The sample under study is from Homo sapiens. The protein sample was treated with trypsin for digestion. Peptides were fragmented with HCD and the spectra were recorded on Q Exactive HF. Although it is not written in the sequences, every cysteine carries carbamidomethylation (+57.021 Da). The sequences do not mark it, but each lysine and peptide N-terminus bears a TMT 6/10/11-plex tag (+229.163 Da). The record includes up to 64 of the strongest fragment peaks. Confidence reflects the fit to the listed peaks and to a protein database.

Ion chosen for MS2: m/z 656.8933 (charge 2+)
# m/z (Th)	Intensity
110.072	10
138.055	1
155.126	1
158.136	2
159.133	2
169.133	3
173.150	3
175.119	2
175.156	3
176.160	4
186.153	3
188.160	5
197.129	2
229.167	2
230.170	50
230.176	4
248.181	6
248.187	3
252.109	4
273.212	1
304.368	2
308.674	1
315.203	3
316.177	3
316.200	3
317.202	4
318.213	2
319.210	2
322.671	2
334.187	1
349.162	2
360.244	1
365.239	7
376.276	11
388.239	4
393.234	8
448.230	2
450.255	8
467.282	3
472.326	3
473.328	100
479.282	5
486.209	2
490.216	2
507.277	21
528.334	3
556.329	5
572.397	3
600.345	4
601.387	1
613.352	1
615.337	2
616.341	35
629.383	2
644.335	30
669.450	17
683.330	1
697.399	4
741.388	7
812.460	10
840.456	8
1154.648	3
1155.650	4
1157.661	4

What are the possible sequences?
YGGHPVPK
Confidence: almost certain

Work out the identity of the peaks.
376.276: y1 | 473.328: y2 | 572.397: y3 | 669.450: y4 | 393.234: b1 | 450.255: b2 | 507.277: b3 | 644.335: b4 | 322.671: b4++ | 741.388: b5 | 840.456: b6 | 365.239: a1 | 479.282: a3 | 616.341: a4 | 812.460: a6 | 169.133: internal PV-CO | 197.129: internal PV | 252.109: internal GGH | 334.187: internal HPV | 349.162: internal GGHP | 110.072: Imm-H | 230.170: cleaved tag

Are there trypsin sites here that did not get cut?
No.